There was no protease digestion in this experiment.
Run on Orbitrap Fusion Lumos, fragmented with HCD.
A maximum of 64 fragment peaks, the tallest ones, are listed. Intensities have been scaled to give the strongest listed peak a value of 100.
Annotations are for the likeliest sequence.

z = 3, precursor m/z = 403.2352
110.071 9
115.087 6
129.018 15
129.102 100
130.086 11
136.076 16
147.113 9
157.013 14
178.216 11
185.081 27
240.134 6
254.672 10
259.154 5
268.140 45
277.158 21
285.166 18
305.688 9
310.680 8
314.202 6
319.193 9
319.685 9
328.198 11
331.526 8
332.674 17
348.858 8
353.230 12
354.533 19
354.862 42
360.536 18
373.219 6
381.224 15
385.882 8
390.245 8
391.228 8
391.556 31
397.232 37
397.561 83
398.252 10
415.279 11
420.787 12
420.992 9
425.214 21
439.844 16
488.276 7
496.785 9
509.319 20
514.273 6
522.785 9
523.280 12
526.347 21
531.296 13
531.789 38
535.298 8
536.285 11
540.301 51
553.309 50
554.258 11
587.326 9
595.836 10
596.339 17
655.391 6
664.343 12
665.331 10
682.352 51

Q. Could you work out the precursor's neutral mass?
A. The m/z less the proton mass (1.00728), all multiplied by 3, is 1206.684 Da.

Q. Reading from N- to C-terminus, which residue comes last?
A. Residue: lysine (K).

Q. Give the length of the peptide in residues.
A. 9 amino acid residues.

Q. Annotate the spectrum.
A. y1-H2O at 129.102, p-NH3(3+) at 397.561, y5 at 682.352, y4 at 553.309, b2-NH3 at 268.140, p-H2O(3+) at 397.232, b4 at 526.347, y4(2+) at 277.158, b4-NH3 at 509.319, b2 at 285.166, y5-H2O(2+) at 332.674, Imm-Y at 136.076, b3-NH3 at 381.224, b8(2+) at 531.296, y5-H2O at 664.343, y1-NH3 at 130.086, y4-NH3 at 536.285, b5(2+) at 328.198, y5-NH3 at 665.331, b3 at 398.252, b4-H2O(2+) at 254.672, b8-NH3(2+) at 522.785, b5-NH3(2+) at 319.685, y1 at 147.113, b5-H2O(2+) at 319.193, y4-H2O at 535.298, y3 at 390.245, y3-NH3 at 373.219, b5 at 655.391

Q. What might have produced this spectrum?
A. QRLKEYRSK (almost certain, 99%)

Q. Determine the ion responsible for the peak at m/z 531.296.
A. The ion b8(2+) gives the peak at m/z 531.296; it corresponds to the first 8 residues (QRLKEYRS), charge 2+.

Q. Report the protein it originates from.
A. Large ribosomal subunit protein eL13 (RPL13, P26373), residues 115 to 123.

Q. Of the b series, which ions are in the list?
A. b2, b3, b4, b5 and b8.